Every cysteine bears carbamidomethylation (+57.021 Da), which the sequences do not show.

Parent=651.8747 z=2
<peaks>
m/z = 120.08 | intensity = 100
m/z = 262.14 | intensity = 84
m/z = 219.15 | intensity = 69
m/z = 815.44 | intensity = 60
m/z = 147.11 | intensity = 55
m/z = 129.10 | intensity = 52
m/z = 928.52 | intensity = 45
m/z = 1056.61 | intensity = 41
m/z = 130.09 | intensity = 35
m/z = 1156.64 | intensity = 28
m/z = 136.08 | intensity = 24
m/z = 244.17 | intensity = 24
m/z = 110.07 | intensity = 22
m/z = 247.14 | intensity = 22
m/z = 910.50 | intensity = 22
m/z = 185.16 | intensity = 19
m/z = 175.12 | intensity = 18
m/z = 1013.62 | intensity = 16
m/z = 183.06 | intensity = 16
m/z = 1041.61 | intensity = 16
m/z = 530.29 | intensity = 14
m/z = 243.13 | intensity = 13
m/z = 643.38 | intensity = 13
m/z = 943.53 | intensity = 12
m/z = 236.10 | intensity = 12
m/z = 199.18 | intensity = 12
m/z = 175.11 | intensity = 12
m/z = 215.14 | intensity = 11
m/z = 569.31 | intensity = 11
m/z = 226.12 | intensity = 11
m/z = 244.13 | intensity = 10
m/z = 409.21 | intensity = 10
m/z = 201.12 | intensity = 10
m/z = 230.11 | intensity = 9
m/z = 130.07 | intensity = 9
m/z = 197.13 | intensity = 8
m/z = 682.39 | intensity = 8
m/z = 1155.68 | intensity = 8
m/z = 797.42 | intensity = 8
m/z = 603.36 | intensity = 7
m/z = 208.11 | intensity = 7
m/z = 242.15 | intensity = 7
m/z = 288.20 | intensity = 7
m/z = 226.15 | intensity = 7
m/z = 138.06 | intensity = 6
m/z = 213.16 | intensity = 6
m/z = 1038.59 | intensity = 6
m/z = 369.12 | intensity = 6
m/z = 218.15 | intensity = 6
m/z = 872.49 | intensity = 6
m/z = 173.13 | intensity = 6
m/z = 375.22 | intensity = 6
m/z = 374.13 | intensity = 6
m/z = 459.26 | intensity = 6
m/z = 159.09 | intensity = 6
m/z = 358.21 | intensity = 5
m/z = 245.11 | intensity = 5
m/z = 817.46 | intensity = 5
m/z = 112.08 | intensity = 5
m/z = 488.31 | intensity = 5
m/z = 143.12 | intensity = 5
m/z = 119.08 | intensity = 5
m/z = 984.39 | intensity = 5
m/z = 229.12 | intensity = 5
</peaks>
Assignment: FVLSRPDLIDK (0.99)
Matched intensity: 65%
Bond coverage: 8 of 10
Measured neutral mass: 1301.735 Da
Order not fixed by the main ion series: S4-R5, P6-D7
Fragment matches: 120.08: imm F, 129.10: y1-H2O, 130.09: y1-NH3, 147.11: y1, 173.13: internal LS-CO, 185.16: internal VL-CO, 201.12: internal LS, 213.16: internal VL, 219.15: a2, 229.12: internal DL, 244.13: y2-H2O, 245.11: y2-NH3, 247.14: b2, 262.14: y2, 375.22: y3, 488.31: y4, 603.36: b5, 815.44: b7, 928.52: b8, 943.53: y8, 1013.62: a9, 1038.59: y9-H2O, 1041.61: b9, 1056.61: y9, 1155.68: y10, 1156.64: b10

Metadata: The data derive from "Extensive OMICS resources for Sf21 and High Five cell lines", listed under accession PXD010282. Organisms in this study: Spodoptera frugiperda and Trichoplusia ni. Recorded for this sample: strain: Sf21; material: cells; extract: tryptic peptides, high pH reversed-phase prefractionated; method: MaxQuant Andromeda peak list, HCD FTMS. Proteins were cut into peptides with trypsin. These are deconvoluted peaks, so an ion of higher charge, the precursor included, can appear at its 1+ m/z.